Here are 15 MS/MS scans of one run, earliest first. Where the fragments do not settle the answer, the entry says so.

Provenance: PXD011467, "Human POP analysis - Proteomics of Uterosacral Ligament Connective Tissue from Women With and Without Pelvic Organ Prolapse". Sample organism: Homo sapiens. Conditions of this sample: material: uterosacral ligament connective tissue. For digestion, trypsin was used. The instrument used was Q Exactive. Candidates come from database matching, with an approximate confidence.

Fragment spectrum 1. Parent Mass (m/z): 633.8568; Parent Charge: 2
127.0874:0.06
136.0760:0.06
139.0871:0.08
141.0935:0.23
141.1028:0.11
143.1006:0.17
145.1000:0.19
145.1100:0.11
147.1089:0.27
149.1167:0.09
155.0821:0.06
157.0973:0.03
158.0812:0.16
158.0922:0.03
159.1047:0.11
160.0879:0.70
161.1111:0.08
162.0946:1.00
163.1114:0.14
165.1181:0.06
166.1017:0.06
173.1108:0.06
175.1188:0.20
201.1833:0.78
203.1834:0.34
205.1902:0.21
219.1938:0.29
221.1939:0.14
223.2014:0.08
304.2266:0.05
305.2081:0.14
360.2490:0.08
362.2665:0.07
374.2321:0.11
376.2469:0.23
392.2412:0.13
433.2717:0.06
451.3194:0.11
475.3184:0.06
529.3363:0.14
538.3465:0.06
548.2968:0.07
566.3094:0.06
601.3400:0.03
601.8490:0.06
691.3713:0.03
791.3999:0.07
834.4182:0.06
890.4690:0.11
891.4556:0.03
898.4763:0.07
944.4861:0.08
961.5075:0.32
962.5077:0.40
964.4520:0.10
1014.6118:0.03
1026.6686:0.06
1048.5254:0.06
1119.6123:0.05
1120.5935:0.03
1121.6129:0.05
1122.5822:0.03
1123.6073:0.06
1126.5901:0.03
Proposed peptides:
1) (itraq8)-AVSSQTNVR picked at isotope +1 (speculative)
Peaks accounted for: 175.12 = y1, 791.40 = y7, 890.47 = y8, 376.25 = b1, 475.32 = b2, 158.09 = y1-NH3

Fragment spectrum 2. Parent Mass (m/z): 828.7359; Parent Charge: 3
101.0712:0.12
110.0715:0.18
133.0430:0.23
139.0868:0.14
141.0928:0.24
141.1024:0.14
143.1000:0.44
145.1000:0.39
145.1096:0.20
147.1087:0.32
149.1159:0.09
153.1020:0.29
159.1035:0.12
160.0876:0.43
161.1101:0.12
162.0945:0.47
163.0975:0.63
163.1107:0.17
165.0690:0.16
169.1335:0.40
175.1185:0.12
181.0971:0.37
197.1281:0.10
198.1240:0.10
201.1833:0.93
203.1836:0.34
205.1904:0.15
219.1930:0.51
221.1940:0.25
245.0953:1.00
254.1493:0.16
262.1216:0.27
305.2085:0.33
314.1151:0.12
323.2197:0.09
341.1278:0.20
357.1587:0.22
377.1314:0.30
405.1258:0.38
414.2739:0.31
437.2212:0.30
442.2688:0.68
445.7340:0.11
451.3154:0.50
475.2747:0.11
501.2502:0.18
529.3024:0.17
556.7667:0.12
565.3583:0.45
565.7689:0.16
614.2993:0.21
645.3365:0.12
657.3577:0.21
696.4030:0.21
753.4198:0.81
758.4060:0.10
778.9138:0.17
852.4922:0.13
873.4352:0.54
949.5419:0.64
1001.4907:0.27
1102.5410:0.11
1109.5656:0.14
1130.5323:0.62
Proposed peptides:
1) (itraq8)-HSQTDQEPM(ox)C(cam)PVGMNK(itraq8) picked at isotope +1 (good)
Peaks accounted for: 451.32 = y1, 565.36 = y2, 696.40 = y3, 753.42 = y4, 852.49 = y5, 949.54 = y6, 475.27 = y6 2+, 1109.57 = y7, 442.27 = b1, 529.30 = b2, 657.36 = b3, 758.41 = b4, 873.44 = b5, 437.22 = b5 2+, 1001.49 = b6, 501.25 = b6 2+, 1130.53 = b7, 565.77 = b7 2+, 614.30 = b8 2+, 556.77 = b7-H2O 2+, 414.27 = a1, 1102.54 = a7, 254.15 = int. PVG, 357.16 = int. C(cam)PV, 405.13 = int. PM(ox)C(cam), 101.07 = imm. Q, 110.07 = imm. H, 133.04 = imm. C(cam), 305.21 = whole tag

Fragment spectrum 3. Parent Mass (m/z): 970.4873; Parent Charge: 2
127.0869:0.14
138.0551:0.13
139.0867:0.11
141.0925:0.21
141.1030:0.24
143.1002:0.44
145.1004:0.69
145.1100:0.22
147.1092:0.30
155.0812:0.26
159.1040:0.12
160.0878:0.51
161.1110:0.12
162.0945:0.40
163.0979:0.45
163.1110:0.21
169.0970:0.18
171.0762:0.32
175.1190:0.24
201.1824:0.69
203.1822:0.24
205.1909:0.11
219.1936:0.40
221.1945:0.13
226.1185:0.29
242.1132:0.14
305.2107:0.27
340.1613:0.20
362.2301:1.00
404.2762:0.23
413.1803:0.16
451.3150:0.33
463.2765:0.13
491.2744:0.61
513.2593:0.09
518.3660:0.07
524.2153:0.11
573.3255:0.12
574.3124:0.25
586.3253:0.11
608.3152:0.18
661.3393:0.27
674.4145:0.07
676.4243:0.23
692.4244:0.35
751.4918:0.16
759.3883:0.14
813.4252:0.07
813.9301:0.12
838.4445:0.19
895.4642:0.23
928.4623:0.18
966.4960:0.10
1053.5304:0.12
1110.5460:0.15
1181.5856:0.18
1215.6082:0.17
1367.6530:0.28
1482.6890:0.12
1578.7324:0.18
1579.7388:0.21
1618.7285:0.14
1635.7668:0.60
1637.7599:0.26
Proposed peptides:
1) (itraq8)-GPNGEAGSAGPP(ox)GP(ox)P(ox)GLR (speculative)
2) (itraq8)-GPNGEAGSAGP(ox)P(ox)GPP(ox)GLR (speculative)
Localization is not certain.
Peaks accounted for (best match): 175.12 = y1, 838.44 = y8, 895.46 = y9, 966.50 = y10, 1053.53 = y11, 1110.55 = y12, 1181.59 = y13, 1367.65 = y15, 1578.73 = y17, 362.23 = b1, 573.33 = b3, 759.39 = b5, 1482.69 = b14, 1635.77 = b16-NH3, 226.12 = int. AGP, 305.21 = whole tag, 1579.74 = y17 isotope

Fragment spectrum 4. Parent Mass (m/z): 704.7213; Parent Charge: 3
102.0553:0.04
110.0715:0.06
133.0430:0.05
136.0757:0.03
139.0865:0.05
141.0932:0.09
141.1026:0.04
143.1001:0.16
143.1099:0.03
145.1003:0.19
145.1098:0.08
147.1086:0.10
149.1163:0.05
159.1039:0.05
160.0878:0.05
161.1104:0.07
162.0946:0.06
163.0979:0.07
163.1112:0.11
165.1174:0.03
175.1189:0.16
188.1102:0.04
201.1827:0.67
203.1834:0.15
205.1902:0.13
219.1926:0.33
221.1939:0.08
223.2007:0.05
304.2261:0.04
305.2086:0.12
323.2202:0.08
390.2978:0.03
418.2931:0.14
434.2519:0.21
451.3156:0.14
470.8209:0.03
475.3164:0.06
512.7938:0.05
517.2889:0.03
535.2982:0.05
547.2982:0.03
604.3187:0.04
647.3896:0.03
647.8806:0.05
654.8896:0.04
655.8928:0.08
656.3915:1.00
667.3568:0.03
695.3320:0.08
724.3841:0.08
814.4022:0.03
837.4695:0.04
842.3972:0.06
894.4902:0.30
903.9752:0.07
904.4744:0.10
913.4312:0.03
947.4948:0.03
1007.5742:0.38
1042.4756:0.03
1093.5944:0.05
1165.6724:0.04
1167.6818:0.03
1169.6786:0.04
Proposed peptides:
1) (itraq8)-ETC(cam)FAEEGK(itraq8)K(itraq8) picked at isotope +1 (good)
Peaks accounted for: 451.32 = y1, 470.82 = y3 2+, 434.25 = b1, 535.30 = b2, 695.33 = b3, 842.40 = b4, 913.43 = b5, 1042.48 = b6, 517.29 = b2-H2O, 814.40 = a4, 102.06 = imm. E, 133.04 = imm. C(cam), 305.21 = whole tag

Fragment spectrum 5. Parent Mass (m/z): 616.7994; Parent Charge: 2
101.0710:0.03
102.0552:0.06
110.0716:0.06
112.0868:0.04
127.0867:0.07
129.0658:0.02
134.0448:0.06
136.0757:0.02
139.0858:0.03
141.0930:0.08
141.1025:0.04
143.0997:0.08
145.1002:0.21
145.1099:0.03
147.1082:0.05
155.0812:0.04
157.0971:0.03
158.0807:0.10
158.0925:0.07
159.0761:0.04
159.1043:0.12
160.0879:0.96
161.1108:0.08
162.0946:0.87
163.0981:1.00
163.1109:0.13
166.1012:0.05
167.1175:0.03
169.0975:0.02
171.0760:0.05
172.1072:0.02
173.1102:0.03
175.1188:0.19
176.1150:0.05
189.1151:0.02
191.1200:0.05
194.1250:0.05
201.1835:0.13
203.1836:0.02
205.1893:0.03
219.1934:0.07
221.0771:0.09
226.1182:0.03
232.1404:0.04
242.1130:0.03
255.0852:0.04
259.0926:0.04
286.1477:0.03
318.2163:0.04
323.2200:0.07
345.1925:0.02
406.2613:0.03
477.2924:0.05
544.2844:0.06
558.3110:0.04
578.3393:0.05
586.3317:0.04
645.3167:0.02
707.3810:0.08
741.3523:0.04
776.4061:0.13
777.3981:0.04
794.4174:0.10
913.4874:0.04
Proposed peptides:
1) (itraq8)-TATESFASD (good)
Peaks accounted for: 134.04 = y1, 221.08 = y2, 406.26 = b1, 477.29 = b2, 578.34 = b3, 707.38 = b4, 794.42 = b5, 776.41 = b5-H2O, 102.06 = imm. E

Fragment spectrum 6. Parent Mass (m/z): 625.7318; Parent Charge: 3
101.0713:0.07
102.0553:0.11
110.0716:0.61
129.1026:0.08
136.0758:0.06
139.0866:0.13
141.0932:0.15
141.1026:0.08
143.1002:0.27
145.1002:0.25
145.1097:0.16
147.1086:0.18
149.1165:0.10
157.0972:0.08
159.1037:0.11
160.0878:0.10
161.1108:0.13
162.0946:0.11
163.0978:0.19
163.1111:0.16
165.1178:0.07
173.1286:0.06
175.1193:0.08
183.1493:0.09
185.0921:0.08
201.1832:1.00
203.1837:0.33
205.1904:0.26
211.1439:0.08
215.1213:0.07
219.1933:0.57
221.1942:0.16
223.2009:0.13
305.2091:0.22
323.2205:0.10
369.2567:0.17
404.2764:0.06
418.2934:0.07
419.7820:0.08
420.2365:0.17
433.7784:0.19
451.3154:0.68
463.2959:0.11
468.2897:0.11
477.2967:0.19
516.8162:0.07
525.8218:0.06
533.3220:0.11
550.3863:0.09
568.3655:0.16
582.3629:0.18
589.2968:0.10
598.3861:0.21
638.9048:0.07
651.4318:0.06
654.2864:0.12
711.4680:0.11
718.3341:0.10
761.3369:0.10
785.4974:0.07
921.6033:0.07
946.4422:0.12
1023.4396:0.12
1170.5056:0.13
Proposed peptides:
1) (itraq8)-K(itraq8)ESPLLFK(itraq8) picked at isotope +1 (firm)
Peaks accounted for: 451.32 = y1, 598.39 = y2, 711.47 = y3, 921.60 = y5, 369.26 = b1 2+, 433.78 = b2 2+, 477.30 = b3 2+, 525.82 = b4 2+, 582.36 = b5 2+, 638.90 = b6 2+, 468.29 = b3-H2O 2+, 516.82 = b4-H2O 2+, 102.06 = imm. E, 305.21 = whole tag

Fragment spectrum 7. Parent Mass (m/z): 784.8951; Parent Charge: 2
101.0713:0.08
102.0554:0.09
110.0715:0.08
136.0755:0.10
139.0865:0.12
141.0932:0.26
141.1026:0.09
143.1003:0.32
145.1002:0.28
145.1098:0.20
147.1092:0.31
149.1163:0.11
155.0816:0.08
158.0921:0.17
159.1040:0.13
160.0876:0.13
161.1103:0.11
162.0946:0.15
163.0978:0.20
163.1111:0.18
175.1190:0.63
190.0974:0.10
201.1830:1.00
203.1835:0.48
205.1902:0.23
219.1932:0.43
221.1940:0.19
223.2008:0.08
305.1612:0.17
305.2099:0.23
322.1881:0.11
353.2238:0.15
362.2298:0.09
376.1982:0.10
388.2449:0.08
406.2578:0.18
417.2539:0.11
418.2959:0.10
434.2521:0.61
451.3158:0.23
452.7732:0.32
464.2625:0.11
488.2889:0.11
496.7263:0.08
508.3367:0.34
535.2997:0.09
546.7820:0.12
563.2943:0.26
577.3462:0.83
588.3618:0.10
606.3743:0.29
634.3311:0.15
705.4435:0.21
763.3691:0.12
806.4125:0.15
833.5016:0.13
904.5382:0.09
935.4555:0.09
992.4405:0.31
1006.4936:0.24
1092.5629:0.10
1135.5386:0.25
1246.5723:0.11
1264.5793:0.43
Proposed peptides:
1) (itraq8)-EEAENN(deam)LAAFR (firm)
Peaks accounted for: 175.12 = y1, 322.19 = y2, 464.26 = y4, 577.35 = y5, 806.41 = y7, 935.46 = y8, 1006.49 = y9, 1135.54 = y10, 434.25 = b1, 563.29 = b2, 634.33 = b3, 763.37 = b4, 992.44 = b6, 158.09 = y1-NH3, 305.16 = y2-NH3, 376.20 = y3-NH3, 406.26 = a1, 535.30 = a2, 102.06 = imm. E, 305.21 = whole tag

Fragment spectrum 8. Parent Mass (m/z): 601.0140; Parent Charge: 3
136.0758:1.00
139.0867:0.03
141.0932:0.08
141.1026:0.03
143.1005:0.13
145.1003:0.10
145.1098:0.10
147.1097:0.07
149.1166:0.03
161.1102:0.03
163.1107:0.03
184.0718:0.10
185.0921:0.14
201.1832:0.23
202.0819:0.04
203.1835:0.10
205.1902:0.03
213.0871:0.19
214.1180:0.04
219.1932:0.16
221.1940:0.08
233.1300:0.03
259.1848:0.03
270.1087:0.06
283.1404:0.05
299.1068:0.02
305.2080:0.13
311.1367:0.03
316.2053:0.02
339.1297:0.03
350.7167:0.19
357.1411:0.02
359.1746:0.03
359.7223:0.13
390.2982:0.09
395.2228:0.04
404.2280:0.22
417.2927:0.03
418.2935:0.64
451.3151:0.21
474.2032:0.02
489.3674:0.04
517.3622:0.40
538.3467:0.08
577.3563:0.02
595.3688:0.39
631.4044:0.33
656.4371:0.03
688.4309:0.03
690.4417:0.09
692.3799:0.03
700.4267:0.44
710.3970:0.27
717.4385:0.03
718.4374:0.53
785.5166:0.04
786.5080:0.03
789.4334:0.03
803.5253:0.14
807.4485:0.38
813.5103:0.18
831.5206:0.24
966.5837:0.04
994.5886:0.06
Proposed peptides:
1) (itraq8)-LVNSLYPDGSK(itraq8) (firm)
Peaks accounted for: 451.32 = y1, 538.35 = y2, 595.37 = y3, 710.40 = y4, 807.45 = y5, 404.23 = y5 2+, 418.29 = b1, 517.36 = b2, 631.40 = b3, 718.44 = b4, 831.52 = b5, 994.59 = b6, 577.36 = y3-H2O, 789.43 = y5-H2O, 395.22 = y5-H2O 2+, 700.43 = b4-H2O, 813.51 = b5-H2O, 390.30 = a1, 489.37 = a2, 690.44 = a4, 803.53 = a5, 966.58 = a6, 184.07 = int. NS-H2O, 185.09 = int. PD-CO, 202.08 = int. NS, 213.09 = int. PD, 214.12 = int. VN, 270.11 = int. PDG, 357.14 = int. PDGS, 136.08 = imm. Y

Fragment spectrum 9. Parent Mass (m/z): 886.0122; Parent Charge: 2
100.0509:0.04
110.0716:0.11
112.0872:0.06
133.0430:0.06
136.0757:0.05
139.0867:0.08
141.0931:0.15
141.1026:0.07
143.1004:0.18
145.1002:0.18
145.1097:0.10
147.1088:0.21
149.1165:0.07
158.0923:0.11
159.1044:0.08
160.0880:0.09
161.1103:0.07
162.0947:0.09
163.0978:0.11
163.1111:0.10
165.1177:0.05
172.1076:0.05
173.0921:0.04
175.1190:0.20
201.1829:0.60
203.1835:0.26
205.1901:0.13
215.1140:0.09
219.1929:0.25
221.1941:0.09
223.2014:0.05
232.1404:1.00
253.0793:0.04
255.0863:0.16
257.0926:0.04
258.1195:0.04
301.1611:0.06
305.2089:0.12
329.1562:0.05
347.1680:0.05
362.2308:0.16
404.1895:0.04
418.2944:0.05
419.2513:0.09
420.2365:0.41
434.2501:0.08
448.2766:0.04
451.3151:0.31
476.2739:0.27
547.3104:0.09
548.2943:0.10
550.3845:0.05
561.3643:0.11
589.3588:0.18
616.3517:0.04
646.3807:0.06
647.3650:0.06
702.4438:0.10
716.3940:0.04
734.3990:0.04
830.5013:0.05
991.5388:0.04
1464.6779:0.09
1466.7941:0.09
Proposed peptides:
1) (itraq8)-N(deam)QVSLTC(cam)LVK(itraq8) (tentative)
2) (itraq8)-NQ(deam)VSLTC(cam)LVK(itraq8) (speculative)
Localization is not certain.
Peaks accounted for (best match): 451.32 = y1, 550.38 = y2, 420.24 = b1, 548.29 = b2, 647.37 = b3, 734.40 = b4, 133.04 = imm. C(cam), 305.21 = whole tag

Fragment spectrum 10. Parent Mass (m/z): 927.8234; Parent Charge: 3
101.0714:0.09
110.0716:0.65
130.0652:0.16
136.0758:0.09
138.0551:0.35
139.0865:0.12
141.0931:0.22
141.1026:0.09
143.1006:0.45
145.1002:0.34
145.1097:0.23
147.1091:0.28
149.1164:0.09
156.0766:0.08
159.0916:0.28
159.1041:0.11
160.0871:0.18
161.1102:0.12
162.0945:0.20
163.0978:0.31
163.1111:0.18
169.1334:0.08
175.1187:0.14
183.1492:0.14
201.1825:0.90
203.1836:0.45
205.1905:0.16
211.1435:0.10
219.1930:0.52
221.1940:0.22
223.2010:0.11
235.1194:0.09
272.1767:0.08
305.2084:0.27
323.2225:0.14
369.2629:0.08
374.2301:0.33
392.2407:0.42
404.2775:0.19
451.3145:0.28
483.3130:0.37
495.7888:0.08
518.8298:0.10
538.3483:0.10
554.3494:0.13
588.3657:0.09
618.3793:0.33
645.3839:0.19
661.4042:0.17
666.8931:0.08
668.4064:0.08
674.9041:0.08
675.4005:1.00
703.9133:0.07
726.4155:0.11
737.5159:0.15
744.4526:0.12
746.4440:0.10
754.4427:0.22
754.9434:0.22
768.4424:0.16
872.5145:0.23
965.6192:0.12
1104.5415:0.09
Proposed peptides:
1) (itraq8)-SPVGVQPILNEHTFC(cam)AGMSK(itraq8) picked at isotope +1 (fair)
2) (itraq8)-SPVGVQPILN(deam)EHTFC(cam)AGMSK(itraq8) (speculative)
The 1 Da shift has two readings: isotope or deamidation.
Peaks accounted for (best match): 451.31 = y1, 538.35 = y2, 726.42 = y4, 1104.54 = y7, 392.24 = b1, 588.37 = b3, 645.38 = b4, 744.45 = b5, 872.51 = b6, 101.07 = imm. Q, 110.07 = imm. H

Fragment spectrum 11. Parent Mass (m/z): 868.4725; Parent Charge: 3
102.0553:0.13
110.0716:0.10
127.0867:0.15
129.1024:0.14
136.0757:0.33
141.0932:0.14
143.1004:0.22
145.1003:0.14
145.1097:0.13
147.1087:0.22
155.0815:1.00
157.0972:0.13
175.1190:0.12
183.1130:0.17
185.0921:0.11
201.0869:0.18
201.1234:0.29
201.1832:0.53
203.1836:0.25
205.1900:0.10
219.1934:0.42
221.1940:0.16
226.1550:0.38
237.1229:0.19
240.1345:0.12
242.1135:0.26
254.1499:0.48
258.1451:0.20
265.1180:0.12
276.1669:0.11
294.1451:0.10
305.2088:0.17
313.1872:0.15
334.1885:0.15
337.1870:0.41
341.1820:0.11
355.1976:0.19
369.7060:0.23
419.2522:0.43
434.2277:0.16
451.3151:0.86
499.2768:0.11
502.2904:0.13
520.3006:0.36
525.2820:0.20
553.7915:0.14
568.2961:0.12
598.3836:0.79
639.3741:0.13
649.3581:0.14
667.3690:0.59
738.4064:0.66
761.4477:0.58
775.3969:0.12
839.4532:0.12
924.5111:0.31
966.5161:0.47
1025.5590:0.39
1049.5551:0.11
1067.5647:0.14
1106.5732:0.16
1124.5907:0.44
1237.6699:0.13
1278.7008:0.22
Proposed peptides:
1) (itraq8)-NTFAEVTGLSPGVTYYFK(itraq8) picked at isotope +1 (firm)
Peaks accounted for: 451.32 = y1, 598.38 = y2, 761.45 = y3, 924.51 = y4, 1025.56 = y5, 1278.70 = y8, 419.25 = b1, 520.30 = b2, 667.37 = b3, 738.41 = b4, 966.52 = b6, 1067.56 = b7, 1124.59 = b8, 1237.67 = b9, 502.29 = b2-H2O, 649.36 = b3-H2O, 1049.56 = b7-H2O, 1106.57 = b8-H2O, 639.37 = a3, 127.09 = int. PG-CO, 129.10 = int. GV-CO, 155.08 = int. PG, 157.10 = int. GV, 183.11 = int. VT-H2O, 185.09 = int. SP, 201.09 = int. AE, 201.12 = int. VT, 237.12 = int. TY-CO, 240.13 = int. VTG-H2O, 242.11 = int. SPG, 254.15 = int. PGV, 258.15 = int. VTG, 265.12 = int. TY, 341.18 = int. SPGV, 355.20 = int. GLSP, 102.06 = imm. E, 136.08 = imm. Y

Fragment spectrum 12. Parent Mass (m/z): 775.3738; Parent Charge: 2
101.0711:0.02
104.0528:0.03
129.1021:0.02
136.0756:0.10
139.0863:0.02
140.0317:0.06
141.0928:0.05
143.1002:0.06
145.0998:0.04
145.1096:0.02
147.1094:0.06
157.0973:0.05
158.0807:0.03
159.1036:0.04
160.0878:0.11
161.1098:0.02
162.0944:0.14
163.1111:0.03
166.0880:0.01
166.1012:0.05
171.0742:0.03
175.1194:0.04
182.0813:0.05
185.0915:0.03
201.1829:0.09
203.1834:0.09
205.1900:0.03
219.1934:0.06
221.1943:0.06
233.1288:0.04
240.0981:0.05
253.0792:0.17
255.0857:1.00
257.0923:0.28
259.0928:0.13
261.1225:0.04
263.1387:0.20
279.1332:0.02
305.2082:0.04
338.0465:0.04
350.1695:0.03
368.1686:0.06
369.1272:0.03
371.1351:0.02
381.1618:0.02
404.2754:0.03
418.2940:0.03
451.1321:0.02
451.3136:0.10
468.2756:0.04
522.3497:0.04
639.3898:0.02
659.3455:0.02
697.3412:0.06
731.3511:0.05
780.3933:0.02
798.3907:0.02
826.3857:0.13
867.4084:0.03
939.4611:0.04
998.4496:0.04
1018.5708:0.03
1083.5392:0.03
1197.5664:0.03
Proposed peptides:
1) (itraq8)-SQMESMLISGY (speculative)
Peaks accounted for: 182.08 = y1, 780.39 = b4, 867.41 = b5, 998.45 = b6, 101.07 = imm. Q, 104.05 = imm. M, 136.08 = imm. Y

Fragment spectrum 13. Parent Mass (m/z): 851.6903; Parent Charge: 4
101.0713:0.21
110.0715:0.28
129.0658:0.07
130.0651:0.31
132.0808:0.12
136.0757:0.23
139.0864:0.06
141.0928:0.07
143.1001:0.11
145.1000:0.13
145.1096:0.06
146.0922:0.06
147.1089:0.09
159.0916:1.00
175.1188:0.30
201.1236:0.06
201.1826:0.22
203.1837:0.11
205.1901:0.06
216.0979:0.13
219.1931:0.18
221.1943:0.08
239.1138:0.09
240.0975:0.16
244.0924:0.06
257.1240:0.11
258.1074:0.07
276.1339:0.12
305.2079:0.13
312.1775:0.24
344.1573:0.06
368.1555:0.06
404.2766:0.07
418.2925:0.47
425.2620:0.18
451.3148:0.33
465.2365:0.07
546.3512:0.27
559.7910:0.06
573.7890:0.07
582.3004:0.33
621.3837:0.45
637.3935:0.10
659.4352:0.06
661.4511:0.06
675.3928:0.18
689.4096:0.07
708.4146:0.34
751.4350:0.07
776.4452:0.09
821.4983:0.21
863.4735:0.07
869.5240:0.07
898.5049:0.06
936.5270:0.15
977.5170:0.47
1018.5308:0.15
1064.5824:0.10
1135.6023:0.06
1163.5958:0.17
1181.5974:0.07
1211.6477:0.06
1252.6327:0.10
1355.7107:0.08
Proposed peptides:
1) (itraq8)-LQETSNWLLSQQQADGSFQDLSPVIHR picked at isotope +2 (good)
Peaks accounted for: 175.12 = y1, 312.18 = y2, 425.26 = y3, 621.38 = y5, 708.41 = y6, 821.50 = y7, 936.53 = y8, 1064.58 = y9, 1211.65 = y10, 1355.71 = y12, 418.29 = b1, 546.35 = b2, 675.39 = b3, 776.45 = b4, 863.47 = b5, 977.52 = b6, 1163.60 = b7, 1135.60 = a7, 201.12 = int. LS, 216.10 = int. SQ, 240.10 = int. QE-H2O, 244.09 = int. QD, 257.12 = int. QQ, 258.11 = int. QE, 276.13 = int. FQ, 344.16 = int. SQQ, 101.07 = imm. Q, 110.07 = imm. H, 159.09 = imm. W

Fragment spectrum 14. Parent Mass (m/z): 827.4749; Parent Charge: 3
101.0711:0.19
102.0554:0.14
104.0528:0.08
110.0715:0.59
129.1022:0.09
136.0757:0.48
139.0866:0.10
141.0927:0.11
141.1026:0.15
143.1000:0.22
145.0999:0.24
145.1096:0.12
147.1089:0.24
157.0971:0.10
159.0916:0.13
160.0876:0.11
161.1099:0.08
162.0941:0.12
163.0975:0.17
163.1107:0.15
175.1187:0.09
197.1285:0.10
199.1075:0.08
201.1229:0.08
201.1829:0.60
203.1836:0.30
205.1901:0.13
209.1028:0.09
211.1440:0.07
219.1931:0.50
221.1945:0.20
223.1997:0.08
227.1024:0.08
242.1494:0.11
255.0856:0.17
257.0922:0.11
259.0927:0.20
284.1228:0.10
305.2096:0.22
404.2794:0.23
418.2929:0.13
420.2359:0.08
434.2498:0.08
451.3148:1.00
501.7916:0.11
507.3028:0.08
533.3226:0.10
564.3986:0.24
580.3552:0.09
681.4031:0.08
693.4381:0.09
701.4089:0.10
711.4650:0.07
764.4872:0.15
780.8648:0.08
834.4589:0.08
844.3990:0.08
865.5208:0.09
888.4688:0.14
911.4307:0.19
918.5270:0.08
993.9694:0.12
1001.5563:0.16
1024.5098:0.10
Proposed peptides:
1) (itraq8)-VEFATLQEALAHALTEK(itraq8) picked at isotope +1 (fair)
Peaks accounted for: 451.31 = y1, 580.36 = y2, 681.40 = y3, 865.52 = y5, 501.79 = y6 2+, 404.28 = b1, 533.32 = b2, 834.46 = b5-H2O, 101.07 = imm. Q, 102.06 = imm. E, 110.07 = imm. H, 305.21 = whole tag

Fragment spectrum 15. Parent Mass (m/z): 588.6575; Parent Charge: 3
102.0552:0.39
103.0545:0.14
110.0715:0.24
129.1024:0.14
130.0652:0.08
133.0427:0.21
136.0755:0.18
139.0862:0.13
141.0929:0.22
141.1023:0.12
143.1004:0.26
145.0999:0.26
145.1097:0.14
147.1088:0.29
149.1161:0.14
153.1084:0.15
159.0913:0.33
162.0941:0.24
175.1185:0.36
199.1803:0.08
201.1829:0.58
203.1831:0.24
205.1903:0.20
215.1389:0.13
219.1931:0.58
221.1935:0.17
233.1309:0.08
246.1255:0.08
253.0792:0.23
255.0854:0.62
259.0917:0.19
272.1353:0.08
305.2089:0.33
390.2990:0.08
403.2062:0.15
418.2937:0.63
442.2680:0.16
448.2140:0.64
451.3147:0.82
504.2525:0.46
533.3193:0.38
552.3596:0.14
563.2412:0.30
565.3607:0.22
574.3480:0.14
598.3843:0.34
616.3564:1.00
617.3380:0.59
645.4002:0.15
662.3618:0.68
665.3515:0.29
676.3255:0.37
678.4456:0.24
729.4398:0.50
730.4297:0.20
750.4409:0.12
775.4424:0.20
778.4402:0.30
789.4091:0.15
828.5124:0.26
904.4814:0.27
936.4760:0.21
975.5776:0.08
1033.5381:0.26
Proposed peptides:
1) (itraq8)-LDELEELLTNNR picked at isotope +1 (firm)
Peaks accounted for: 175.12 = y1, 403.21 = y3, 504.25 = y4, 617.34 = y5, 730.43 = y6, 418.29 = b1, 533.32 = b2, 662.36 = b3, 775.44 = b4, 904.48 = b5, 1033.54 = b6, 272.14 = y2-NH3, 390.30 = a1, 442.27 = int. LLTN, 102.06 = imm. E